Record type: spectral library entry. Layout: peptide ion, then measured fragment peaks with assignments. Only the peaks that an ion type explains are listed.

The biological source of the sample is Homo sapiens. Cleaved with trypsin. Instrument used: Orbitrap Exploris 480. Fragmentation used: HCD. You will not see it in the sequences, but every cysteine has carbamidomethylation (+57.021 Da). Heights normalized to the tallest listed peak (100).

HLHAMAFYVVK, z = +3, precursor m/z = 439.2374
147.114 | 94 = y1
194.610 | 30 = b3++
230.127 | 35 = b4++
246.182 | 62 = y2
251.153 | 30 = b2
311.140 | 40 = int FY
331.167 | 51 = b6++
345.251 | 28 = y3
370.200 | 100 = b3-H2O
382.178 | 39 = int AFY
404.698 | 35 = b7++
459.248 | 75 = b4
655.384 | 56 = y5
726.421 | 51 = y6
808.399 | 100 = b7
Probability: 0.99

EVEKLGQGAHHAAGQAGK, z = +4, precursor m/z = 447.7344
201.124 | 86 = a2
204.135 | 58 = y2
211.109 | 60 = b2-H2O
266.126 | 48 = int GAH
275.172 | 39 = y3
320.172 | 47 = b6-NH3++
370.196 | 51 = y8++
438.725 | 35 = y9++
460.252 | 40 = y5
468.246 | 33 = b4-H2O
477.593 | 44 = y15+++
477.926 | 48 = y15+++ M+1
502.758 | 69 = y11++
520.604 | 25 = y16+++
520.938 | 38 = y16+++ M+1
531.289 | 59 = y6
558.273 | 29 = y12-NH3++
558.778 | 35 = y12-NH3++ M+1
581.334 | 28 = b5-H2O
586.785 | 62 = y13-NH3++
595.299 | 100 = y13++
602.323 | 73 = y7
643.333 | 25 = y14-NH3++
651.836 | 86 = y14++
739.386 | 56 = y8
Probability: 0.99

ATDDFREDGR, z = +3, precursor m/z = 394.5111
145.097 | 26 = a2
173.092 | 15 = b2
175.120 | 15 = y1
232.141 | 78 = y2
390.194 | 100 = y6++
447.712 | 51 = y7++
505.225 | 60 = y8++
547.243 | 16 = y9-NH3++
555.749 | 60 = y9++
Probability: 0.99

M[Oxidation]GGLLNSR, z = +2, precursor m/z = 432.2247
175.119 | 50 = y1
205.064 | 36 = b2
262.087 | 46 = b3
262.150 | 21 = y2
400.225 | 67 = precursor-CH4SO++
488.244 | 25 = b5
489.276 | 100 = y4
602.358 | 91 = y5
Probability: 0.99